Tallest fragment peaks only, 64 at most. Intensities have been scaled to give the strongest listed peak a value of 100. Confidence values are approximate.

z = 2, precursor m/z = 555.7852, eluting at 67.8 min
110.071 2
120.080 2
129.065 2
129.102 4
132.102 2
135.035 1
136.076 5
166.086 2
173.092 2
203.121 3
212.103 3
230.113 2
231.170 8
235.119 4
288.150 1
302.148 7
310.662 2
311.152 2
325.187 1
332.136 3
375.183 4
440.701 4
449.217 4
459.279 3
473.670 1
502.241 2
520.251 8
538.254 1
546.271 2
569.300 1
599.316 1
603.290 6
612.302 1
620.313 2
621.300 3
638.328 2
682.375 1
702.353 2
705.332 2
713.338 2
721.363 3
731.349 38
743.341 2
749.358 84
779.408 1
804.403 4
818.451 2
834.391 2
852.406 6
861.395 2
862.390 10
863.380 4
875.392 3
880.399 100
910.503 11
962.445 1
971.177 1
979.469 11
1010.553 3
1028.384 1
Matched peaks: 880.399: b8; 749.358: b7; 731.349: b7-H2O; 979.469: b9; 862.390: b8-H2O; 231.170: y2; 520.251: b5; 302.148: b6-H2O++; 603.290: b6-H2O; 852.406: a8; 235.119: b2; 863.380: b8-NH3; 375.183: b7++; 449.217: b4; 440.701: b8++; 332.136: b3-H2O; 212.103: int(TQ-H2O); 621.300: b6; 721.363: a7; 132.102: y1; 230.113: int(TQ); 110.071: immonium H; 502.241: b5-H2O; 173.092: int(AT); 311.152: b6++; 962.445: b9-NH3; 612.302: int(PDVATQ)
Candidates, best first:
* HPDVATQMVL: very strong
Mods: none | Share of listed intensity explained: 81% | Bond coverage: 7 of 9 | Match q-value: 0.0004 | Source protein: Protein transport protein Sec31A (SEC31A, O94979) | Precursor neutral mass: 1109.556 Da

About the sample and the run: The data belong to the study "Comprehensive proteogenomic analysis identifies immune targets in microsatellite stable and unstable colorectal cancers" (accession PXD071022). Source species: Homo sapiens. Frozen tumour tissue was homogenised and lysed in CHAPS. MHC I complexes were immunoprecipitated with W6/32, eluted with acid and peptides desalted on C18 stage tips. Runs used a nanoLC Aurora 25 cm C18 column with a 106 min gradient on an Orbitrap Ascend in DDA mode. Sample conditions: material: primary tumor tissue (large intestine); clinical group: colorectal adenocarcinoma; extract: HLA class I peptides (W6/32 immunoprecipitation). No protease was added before measurement. Instrument for these spectra: Orbitrap Ascend.